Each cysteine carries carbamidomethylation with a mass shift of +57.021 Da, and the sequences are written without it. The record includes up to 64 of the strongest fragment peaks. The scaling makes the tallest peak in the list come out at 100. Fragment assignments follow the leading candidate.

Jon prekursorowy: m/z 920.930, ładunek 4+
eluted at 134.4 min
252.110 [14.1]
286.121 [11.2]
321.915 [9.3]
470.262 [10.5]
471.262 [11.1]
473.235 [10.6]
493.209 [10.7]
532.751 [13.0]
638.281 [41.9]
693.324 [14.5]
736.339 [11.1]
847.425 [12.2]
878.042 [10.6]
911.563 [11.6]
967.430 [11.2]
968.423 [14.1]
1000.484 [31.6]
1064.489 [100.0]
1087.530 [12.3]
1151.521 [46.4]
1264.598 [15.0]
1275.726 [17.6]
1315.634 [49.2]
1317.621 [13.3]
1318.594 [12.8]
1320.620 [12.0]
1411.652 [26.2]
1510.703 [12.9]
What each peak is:
| m/z | ion |
|---|---|
| 638.281 | y6 |
| 967.430 | y9 +ETV |
| 1064.489 | y10 +P |
| 532.751 | y10(2+) |
| 1151.521 | y11 +S |
| 1264.598 | y12 +I |
| 968.423 | b9 |
| 1411.652 | b13 |
| 1510.703 | b14 +V |
| 473.235 | y5-64 |
| 1087.530 | y11-64 |
| 493.209 | PTFM[Oxidation] internal |
| 693.324 | PTFM[Oxidation]IS internal |
Best match: GISEDSHLESLQDVGQSAAPTFM[Oxidation]ISPETVTGM[Oxidation]GEK (about even)

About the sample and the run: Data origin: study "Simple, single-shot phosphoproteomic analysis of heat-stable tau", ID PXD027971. Organisms in this study: Macaca mulatta and Rattus norvegicus. The sample: material: dorsolateral prefrontal cortex; time: 15.5 years of age; age group: young; extract: heat-stable fraction, total lysate (unenriched). The digest was prepared with trypsin. Source instrument: Q Exactive.